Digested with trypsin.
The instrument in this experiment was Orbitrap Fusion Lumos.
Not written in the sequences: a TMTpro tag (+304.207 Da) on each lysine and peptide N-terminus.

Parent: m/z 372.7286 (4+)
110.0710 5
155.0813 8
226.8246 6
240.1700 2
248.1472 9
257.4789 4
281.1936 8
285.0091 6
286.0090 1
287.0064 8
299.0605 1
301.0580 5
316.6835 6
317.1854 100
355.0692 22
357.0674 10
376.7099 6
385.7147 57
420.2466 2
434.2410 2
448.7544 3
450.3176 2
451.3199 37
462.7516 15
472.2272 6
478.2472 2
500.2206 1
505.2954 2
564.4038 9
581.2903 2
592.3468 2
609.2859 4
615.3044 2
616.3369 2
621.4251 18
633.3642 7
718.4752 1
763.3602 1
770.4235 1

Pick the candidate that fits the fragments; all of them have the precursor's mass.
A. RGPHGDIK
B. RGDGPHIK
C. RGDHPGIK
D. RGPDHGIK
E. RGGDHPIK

C fits best.

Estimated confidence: very high, 99%
Peak assignments:
mz,ion
110.07,Imm-H
155.08,internal-PG
257.48,b_4+++
317.19,b_3++
376.71,b_4-H2O++
385.71,b_4++
434.24,b_5++
451.32,y_1
462.75,b_6++
505.30,y_7-H2O++
564.40,y_2
616.34,b_3-NH3
621.43,y_3
633.36,b_3
718.48,y_4
770.42,b_4